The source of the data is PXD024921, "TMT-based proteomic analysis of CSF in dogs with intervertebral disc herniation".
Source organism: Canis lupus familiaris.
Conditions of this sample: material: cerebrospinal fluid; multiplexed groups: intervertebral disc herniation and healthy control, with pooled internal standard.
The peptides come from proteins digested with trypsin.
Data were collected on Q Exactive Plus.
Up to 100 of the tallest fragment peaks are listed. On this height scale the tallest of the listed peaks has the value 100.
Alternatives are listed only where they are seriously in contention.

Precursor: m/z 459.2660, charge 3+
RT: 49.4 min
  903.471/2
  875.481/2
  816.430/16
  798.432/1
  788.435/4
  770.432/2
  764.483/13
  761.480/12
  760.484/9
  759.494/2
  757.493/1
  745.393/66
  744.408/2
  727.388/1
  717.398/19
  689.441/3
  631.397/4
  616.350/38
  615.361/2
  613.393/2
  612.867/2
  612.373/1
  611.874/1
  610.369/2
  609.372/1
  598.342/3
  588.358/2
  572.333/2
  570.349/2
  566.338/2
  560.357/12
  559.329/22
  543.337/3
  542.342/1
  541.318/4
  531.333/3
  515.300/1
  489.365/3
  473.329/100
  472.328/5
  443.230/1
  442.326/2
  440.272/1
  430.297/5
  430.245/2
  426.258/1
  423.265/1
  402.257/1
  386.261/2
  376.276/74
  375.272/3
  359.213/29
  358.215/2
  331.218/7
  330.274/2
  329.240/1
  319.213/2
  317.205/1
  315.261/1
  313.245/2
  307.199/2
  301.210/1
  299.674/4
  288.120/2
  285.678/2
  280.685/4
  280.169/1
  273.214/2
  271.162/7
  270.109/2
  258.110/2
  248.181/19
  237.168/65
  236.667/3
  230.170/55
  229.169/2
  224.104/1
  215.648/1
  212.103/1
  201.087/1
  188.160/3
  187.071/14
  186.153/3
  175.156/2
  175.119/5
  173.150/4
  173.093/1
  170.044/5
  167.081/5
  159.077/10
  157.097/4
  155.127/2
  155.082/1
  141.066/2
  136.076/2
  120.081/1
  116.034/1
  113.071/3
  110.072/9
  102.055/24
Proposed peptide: (+229.16)-EVTGEASPK(+229.16), 99%
Mods: a TMT 6/10/11-plex tag on the N-terminus and a TMT 6/10/11-plex tag on K9
Formula: C54[13C]8H104N12[15N]2O20
Monoisotopic mass: 1374.7760 Da
Bonds covered: 7 of 8
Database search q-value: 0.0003
Precursor neutral mass: 1374.776 Da
Residues whose order the peaks leave open: V2-T3
Fragment ions:
imm(E) 102.055
internal-TG-H2O 141.066
internal-TG 159.077
internal-EA-CO 173.093
internal-GE 187.071
internal-EA 201.087
intact tag 230.170
y2^2 237.168
internal-GEA 258.110
internal-TGE-H2O 270.109
y3^2 280.685
internal-TGE 288.120
y4-H2O^2 307.199
a1 331.218
b1 359.213
y1 376.276
b2-H2O 440.272
y2 473.329
a3 531.333
b3-H2O 541.318
y3-NH3 543.337
b3 559.329
y3 560.357
a4 588.358
b4-H2O 598.342
y4-H2O 613.393
b4 616.350
y4 631.397
a5 717.398
b5-H2O 727.388
b5 745.393
a6 788.435
b6 816.430